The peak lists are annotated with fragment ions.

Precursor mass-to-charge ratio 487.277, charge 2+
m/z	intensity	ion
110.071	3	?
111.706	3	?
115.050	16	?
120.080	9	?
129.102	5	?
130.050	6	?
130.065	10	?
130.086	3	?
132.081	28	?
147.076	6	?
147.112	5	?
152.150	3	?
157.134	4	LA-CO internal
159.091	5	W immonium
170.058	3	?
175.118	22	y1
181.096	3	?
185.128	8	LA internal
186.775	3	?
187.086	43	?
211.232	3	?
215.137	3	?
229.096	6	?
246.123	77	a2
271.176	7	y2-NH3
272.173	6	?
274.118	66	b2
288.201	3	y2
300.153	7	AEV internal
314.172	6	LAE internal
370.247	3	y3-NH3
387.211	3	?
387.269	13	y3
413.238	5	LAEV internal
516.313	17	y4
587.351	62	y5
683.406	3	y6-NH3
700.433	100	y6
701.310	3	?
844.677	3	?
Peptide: SWLAEVIR
Assignment confidence: high, 99%
Elemental formula: C45H72N12O12 | Theoretical neutral mass: 972.5393 Da | Bond coverage: 6 of 7 | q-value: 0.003 | Order not fixed by the main ion series: S1-W2

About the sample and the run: Cleavage enzyme: trypsin. Which instrument and fragmentation? Q Exactive and HCD.